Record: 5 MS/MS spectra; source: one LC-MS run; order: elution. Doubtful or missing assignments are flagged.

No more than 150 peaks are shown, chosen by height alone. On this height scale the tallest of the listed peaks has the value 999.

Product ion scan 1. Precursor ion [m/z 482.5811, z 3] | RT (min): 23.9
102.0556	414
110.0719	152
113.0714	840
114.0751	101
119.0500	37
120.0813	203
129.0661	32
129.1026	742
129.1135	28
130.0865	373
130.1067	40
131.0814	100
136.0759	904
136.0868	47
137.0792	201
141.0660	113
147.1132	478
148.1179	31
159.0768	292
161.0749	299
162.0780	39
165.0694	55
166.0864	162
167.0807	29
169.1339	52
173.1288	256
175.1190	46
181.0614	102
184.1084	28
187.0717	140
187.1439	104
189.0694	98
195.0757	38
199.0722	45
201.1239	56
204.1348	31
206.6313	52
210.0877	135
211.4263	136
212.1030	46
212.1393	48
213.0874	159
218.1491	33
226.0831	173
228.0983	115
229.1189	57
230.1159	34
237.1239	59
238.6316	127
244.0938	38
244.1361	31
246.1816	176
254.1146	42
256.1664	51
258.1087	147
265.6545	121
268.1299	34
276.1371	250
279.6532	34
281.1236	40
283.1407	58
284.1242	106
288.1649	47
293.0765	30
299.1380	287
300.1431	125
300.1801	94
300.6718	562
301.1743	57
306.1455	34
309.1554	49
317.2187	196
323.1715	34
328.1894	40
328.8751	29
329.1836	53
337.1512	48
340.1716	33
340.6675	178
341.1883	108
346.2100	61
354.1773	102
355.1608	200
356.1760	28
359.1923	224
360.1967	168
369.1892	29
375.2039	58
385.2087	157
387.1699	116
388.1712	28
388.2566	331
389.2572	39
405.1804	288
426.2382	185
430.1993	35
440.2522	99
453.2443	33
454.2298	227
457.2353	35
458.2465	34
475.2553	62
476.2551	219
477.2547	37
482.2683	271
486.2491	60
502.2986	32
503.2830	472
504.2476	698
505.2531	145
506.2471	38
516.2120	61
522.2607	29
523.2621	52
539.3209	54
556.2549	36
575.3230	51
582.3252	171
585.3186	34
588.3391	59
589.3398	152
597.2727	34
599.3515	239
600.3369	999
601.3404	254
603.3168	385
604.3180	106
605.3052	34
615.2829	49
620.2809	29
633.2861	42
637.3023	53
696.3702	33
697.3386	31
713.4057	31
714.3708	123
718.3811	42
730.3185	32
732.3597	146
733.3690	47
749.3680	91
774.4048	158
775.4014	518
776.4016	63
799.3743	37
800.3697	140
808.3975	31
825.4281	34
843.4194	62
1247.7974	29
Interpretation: M[+15.9949]KEVVENPN[+0.9840]AAVK (secure)
Molecular formula: C61H104N16O22S | Error: -1.2 ppm | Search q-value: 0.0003
Peaks accounted for:
102.0556,immonium E
129.1026,y1-H2O
130.0865,y1-NH3
130.1067,y1-H2O M+1
147.1132,y1
148.1179,y1 M+1
212.1393,b2-CH4SO
246.1816,y2
258.1087,internal N[+0.9840]AA
276.1371,b2
284.1242,internal PN[+0.9840]A
300.6718,y6^2+
301.1743,y6^2+ M+1
317.2187,y3
328.1894,internal EVV
355.1608,internal PN[+0.9840]AA
387.1699,b3-H2O
388.1712,b3-H2O M+1
388.2566,y4
389.2572,y4 M+1
405.1804,b3
440.2522,b4-CH4SO
454.2298,internal PN[+0.9840]AAV
476.2551,a4
477.2547,a4 M+1
503.2830,y5
504.2476,b4
505.2531,b4 M+1
539.3209,b5-CH4SO
556.2549,b10-H2O^2+
575.3230,a5
600.3369,y6
601.3404,y6 M+1
603.3168,b5
604.3180,b5 M+1
714.3708,y7
732.3597,b6
733.3690,b6 M+1
843.4194,y8

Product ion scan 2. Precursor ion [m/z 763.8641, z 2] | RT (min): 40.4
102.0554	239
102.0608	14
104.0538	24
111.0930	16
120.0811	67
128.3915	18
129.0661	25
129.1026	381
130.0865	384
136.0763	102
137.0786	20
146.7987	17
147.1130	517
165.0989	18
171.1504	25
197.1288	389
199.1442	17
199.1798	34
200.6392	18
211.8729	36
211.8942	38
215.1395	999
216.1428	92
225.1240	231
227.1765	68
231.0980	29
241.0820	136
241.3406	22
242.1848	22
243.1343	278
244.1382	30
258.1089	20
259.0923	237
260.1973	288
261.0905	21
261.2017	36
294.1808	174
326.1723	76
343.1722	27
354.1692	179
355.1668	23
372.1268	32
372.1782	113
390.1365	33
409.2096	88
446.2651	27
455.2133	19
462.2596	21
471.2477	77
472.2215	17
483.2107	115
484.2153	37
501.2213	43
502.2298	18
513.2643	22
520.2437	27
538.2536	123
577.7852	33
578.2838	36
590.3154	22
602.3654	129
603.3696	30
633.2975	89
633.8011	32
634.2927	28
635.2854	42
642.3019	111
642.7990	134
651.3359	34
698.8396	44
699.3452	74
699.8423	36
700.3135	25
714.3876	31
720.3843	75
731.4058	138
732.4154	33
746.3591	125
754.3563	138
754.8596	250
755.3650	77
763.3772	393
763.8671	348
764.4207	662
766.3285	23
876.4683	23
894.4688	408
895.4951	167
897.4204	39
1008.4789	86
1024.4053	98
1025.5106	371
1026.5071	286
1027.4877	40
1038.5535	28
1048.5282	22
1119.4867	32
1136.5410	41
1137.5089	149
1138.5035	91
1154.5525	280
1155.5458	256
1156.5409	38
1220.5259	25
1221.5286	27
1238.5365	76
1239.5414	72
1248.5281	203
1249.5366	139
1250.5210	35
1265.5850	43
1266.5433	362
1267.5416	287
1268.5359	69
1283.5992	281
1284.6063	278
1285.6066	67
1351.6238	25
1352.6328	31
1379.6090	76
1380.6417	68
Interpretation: ELEEMYERGEIK isolated at M+1 (secure)
Molecular formula: C65H104N16O24S | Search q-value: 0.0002
Peaks accounted for:
102.0554,a1
104.0538,immonium M
129.1026,y1-H2O
130.0865,y1-NH3
136.0763,immonium Y
137.0786,immonium Y M+1
147.1130,y1
215.1395,a2
216.1428,a2 M+1
225.1240,b2-H2O
231.0980,internal EE-CO
241.0820,internal EE-H2O
242.1848,y2-H2O
243.1343,b2
244.1382,b2 M+1
259.0923,internal EE
260.1973,y2
261.0905,internal EM
261.2017,y2 M+1
343.1722,internal ERG
354.1692,b3-H2O
372.1782,b3
390.1365,internal EEM
446.2651,y4
483.2107,b4-H2O
484.2153,b4-H2O M+1
501.2213,b4
513.2643,y8^2+
577.7852,y9^2+
578.2838,y9^2+ M+1
602.3654,y5
603.3696,y5 M+1
633.2975,y10-H2O^2+
633.8011,y10-H2O^2+ M+1
642.3019,y10^2+
642.7990,y10^2+ M+1
698.8396,y11^2+
699.3452,y11^2+ M+1
699.8423,y11^2+ M+2
714.3876,y6-NH3
731.4058,y6
732.4154,y6 M+1
754.3563,p-H2O^2+
754.8596,p-NH3^2+
755.3650,p-NH3^2+ M+1
876.4683,y7-H2O
894.4688,y7
1008.4789,y8-NH3
1025.5106,y8
1026.5071,y8 M+1
1119.4867,b9-H2O
1136.5410,y9-H2O
1154.5525,y9
1155.5458,y9 M+1
1156.5409,y9 M+2
1238.5365,a10
1239.5414,a10 M+1
1248.5281,b10-H2O
1249.5366,b10-H2O M+1
1265.5850,y10-H2O
1266.5433,b10
1267.5416,b10 M+1
1268.5359,b10 M+2
1283.5992,y10
1284.6063,y10 M+1
1285.6066,y10 M+2
1351.6238,a11
1352.6328,a11 M+1
1379.6090,b11

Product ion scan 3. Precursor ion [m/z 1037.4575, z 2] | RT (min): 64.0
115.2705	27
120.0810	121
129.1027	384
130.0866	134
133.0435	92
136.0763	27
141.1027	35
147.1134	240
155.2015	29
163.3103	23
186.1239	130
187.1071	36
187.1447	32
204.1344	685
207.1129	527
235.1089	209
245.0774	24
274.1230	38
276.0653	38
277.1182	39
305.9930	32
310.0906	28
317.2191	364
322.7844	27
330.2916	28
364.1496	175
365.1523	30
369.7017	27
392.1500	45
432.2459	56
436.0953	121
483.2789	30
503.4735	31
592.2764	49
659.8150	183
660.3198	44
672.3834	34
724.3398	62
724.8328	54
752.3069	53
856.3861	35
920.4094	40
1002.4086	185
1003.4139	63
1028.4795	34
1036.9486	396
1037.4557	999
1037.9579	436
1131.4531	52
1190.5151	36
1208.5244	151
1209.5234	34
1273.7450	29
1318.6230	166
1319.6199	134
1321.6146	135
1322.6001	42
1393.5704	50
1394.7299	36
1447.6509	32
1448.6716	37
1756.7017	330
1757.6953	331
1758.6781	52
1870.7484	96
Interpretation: SFEFDEPRAEIC[+57.0215]C[+57.0215]DIGK isolated at M+1 (secure)
Molecular formula: C88H133N23O31S2 | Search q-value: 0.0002
Peaks accounted for:
120.0810,immonium F
129.1027,y1-H2O
130.0866,y1-NH3
133.0435,immonium C(cam)
147.1134,y1
186.1239,y2-H2O
187.1071,y2-NH3
204.1344,y2
207.1129,a2
235.1089,b2
245.0774,internal DE
274.1230,internal IC[+57.0215]
276.0653,internal C[+57.0215]D
277.1182,internal FE
317.2191,y3
364.1496,b3
365.1523,b3 M+1
432.2459,y4
436.0953,internal C[+57.0215]C[+57.0215]D
592.2764,y5
659.8150,y11^2+
660.3198,y11^2+ M+1
724.3398,y12^2+
752.3069,y6
1190.5151,b10-H2O
1208.5244,b10
1209.5234,b10 M+1
1318.6230,y11
1319.6199,y11 M+1
1321.6146,b11
1447.6509,y12
1756.7017,b14
1757.6953,b14 M+1

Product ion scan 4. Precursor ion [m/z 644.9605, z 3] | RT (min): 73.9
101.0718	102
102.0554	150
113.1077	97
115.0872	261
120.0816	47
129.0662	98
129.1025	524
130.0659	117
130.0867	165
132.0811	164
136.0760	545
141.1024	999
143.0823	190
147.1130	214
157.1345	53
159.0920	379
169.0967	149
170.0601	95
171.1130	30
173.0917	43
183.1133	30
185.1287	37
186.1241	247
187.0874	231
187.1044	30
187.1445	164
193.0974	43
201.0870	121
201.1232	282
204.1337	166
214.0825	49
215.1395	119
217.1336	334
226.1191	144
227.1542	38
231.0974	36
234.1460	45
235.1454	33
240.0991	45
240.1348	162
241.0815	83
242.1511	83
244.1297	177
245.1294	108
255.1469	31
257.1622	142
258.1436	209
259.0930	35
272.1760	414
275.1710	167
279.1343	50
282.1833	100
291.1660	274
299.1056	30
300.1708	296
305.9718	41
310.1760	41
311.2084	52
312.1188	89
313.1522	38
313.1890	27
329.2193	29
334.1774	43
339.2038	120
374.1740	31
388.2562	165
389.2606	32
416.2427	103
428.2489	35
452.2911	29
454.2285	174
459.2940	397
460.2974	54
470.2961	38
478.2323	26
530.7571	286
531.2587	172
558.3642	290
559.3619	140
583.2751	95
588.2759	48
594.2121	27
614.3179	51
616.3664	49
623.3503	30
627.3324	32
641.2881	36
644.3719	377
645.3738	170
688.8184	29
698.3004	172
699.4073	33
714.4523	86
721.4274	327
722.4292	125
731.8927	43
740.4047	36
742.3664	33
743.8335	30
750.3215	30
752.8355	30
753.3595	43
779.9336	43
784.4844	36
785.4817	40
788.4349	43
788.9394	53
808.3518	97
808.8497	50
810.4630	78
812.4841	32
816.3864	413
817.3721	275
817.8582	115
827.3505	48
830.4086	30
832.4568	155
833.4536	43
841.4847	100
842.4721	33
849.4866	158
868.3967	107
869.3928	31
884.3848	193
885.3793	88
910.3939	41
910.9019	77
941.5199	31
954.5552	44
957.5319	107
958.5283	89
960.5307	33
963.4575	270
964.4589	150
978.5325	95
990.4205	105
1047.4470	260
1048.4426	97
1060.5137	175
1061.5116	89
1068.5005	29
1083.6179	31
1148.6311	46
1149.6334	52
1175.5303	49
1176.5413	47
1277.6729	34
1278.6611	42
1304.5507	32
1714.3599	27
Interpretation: LWEEAEKYWDE[+57.0215]YSK (outside chance) or LWEEAEKYWDEYSK[+57.0215] (outside chance)
Peaks accounted for under the best match:
102.0554,immonium E
129.1025,y1-H2O
130.0867,y1-NH3
136.0760,immonium Y
147.1130,y1
159.0920,immonium W
234.1460,y2
272.1760,a2
300.1708,b2
583.2751,y4
588.2759,y8^2+
698.3004,y5
743.8335,y11-H2O^2+
752.8355,y11^2+
808.3518,y12-H2O^2+
808.8497,y12-H2O^2+ M+1
884.3848,y6
910.3939,y13^2+
910.9019,y13^2+ M+1
1047.4470,y7
1048.4426,y7 M+1
1175.5303,y8
1176.5413,y8 M+1

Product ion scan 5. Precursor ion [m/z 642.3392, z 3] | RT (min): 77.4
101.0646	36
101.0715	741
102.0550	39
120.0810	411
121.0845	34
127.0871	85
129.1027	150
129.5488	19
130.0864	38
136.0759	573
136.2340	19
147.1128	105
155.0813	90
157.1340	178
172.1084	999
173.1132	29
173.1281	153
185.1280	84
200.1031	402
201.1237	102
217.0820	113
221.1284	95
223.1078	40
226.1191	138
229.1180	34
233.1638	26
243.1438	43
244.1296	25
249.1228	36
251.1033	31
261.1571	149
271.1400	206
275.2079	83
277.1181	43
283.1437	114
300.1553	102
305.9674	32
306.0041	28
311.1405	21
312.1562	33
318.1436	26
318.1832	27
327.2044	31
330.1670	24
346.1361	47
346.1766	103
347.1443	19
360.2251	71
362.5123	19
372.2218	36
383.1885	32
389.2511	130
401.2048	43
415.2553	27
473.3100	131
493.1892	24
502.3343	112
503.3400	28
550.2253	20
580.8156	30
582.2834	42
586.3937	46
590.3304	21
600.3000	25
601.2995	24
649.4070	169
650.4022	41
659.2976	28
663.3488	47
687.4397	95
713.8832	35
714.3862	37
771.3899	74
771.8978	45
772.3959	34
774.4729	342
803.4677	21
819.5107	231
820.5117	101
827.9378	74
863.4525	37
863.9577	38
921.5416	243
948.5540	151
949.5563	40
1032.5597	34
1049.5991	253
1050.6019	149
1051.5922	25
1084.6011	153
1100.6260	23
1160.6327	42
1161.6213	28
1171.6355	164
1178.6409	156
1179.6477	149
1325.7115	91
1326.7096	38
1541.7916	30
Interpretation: [+57.0215]-AAALDTFETEGLFLNKK (favoured)
Peaks accounted for:
101.0715,a1
102.0550,immonium E
120.0810,immonium F
121.0845,immonium F M+1
129.1027,y1-H2O
130.0864,y1-NH3
147.1128,y1
157.1340,internal AL-CO
172.1084,a2
173.1132,a2 M+1
185.1280,internal AL
200.1031,b2
201.1237,internal LD-CO
217.0820,internal DT
221.1284,internal TF-CO
229.1180,internal LD
243.1438,a3
249.1228,internal TF
271.1400,b3
275.2079,y2
277.1181,internal FE
300.1553,internal ALD
312.1562,internal LDT-H2O
318.1832,internal GLF
330.1670,internal LDT
372.2218,y3-NH3
389.2511,y3
401.2048,internal ALDT
493.1892,internal DTFE
502.3343,y4
503.3400,y4 M+1
580.8156,y10-H2O^2+
582.2834,b6-H2O
600.3000,b6
649.4070,y5
713.8832,y12^2+
714.3862,y12^2+ M+1
771.3899,y13^2+
771.8978,y13^2+ M+1
772.3959,y13^2+ M+2
819.5107,y7
820.5117,y7 M+1
827.9378,y14^2+
863.4525,y15^2+
863.9577,y15^2+ M+1
948.5540,y8
949.5563,y8 M+1
1049.5991,y9
1050.6019,y9 M+1
1160.6327,y10-H2O
1161.6213,y10-NH3
1178.6409,y10
1179.6477,y10 M+1
1325.7115,y11
1326.7096,y11 M+1
1541.7916,y13

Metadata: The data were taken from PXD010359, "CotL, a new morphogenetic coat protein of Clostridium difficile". This sample is of Clostridioides difficile 630 origin. Spore protein pellets in 8 M urea/100 mM NH4HCO3, sonicated, reduced (TCEP), alkylated (iodoacetamide), digested with Lys-C then trypsin, C18 desalted; nLC-1000 coupled to Q Exactive HF, DDA. Sample details: strain: 630; material: spores; extract: total spore proteins, urea 8 M. The protease used was trypsin. Instrument used: Q Exactive HF. Fragmentation used: HCD.